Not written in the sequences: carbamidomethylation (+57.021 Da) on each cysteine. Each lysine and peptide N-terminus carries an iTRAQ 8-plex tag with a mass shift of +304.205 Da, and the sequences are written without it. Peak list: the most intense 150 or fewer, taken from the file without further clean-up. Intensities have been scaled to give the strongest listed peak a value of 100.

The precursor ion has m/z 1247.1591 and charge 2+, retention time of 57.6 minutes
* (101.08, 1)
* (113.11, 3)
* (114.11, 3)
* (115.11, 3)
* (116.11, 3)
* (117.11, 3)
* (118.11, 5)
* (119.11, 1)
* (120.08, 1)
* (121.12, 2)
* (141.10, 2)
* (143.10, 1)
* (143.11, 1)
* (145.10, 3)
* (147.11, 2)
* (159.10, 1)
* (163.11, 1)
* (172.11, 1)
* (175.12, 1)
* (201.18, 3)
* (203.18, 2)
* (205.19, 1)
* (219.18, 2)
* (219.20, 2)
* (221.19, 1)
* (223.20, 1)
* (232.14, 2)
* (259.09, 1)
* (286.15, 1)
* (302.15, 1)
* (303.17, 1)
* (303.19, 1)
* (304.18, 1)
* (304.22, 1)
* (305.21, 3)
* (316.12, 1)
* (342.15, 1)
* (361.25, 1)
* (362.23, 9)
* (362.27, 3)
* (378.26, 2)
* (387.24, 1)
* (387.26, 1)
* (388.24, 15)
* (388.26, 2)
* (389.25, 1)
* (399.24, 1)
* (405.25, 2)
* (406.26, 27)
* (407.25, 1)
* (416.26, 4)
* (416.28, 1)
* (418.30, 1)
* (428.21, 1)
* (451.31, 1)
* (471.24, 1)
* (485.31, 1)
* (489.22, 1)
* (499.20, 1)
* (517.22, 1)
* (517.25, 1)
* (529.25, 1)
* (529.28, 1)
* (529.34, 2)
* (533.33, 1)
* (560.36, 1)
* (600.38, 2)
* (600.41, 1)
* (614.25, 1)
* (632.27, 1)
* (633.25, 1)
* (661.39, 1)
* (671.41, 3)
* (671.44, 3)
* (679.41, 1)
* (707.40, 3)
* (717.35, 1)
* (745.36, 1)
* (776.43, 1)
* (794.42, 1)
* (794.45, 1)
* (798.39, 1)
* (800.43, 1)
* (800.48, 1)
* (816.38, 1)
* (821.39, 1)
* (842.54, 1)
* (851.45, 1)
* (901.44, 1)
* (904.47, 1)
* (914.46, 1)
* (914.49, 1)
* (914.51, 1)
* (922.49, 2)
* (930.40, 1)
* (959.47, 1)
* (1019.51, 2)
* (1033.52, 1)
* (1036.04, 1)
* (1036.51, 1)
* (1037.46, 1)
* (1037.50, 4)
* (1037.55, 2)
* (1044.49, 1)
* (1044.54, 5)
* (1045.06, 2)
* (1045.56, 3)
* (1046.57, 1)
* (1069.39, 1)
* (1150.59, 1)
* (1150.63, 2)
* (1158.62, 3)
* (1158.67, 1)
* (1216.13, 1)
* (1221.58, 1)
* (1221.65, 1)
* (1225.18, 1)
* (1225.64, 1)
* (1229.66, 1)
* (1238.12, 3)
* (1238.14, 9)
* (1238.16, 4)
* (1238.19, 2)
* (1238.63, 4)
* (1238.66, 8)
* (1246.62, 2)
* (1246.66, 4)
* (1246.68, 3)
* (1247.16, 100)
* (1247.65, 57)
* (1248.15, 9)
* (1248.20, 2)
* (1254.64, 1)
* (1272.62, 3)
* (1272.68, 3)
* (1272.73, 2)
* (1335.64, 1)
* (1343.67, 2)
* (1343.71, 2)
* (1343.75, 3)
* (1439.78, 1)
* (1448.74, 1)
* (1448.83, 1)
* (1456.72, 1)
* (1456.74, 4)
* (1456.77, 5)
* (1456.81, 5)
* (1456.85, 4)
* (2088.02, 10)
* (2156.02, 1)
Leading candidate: TPGFSGADLANLMNEAAILAGR 99%
Elemental formula: C101[13C]7H177N30[15N]O34S | Error: +1.5 ppm | Bonds covered: 18 of 21 | Measured neutral mass: 2492.304 Da | Order not shown by the fragments: P2-F4, L19-A20
Fragment ions:
ion	m/z
tag reporter	113.11
tag reporter	114.11
tag reporter	115.11
tag reporter	116.11
tag reporter	117.11
tag reporter	118.11
tag reporter	119.11
tag reporter	121.12
y1	175.12
y2	232.14
y3-NH3	286.15
internal PGF	302.15
intact tag	305.21
a1	378.26
y4-NH3	399.24
b1	406.26
y4	416.26
b2-H2O	485.31
y5	529.34
y6	600.38
y7	671.41
a4	679.41
b4	707.40
b5-H2O	776.43
b5	794.42
y8	800.48
b6	851.45
b7-H2O	904.47
y9	914.51
b7	922.49
b8-H2O	1019.51
b8	1037.50
y21²⁺	1044.54
y10	1045.56
y10 M+1	1046.57
b9	1150.59
y11	1158.62
b10	1221.65
prec-H2O²⁺	1238.16
prec-NH3²⁺	1238.66
prec²⁺	1247.16
prec²⁺ M+1	1247.65
prec²⁺ M+2	1248.15
y12-H2O	1254.64
y12	1272.68
y13	1343.71
y14-NH3	1439.78
b12	1448.74
y14	1456.81
y21	2088.02

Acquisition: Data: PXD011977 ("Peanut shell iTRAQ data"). Sampled organism(s): Arachis hypogaea. Recorded for this sample: run type: fraction series; material: shell; extract: high-pH reversed-phase peptide fraction; itraq channels: mixed treatment conditions. The sample was digested using trypsin. MS/MS acquired on TripleTOF 5600.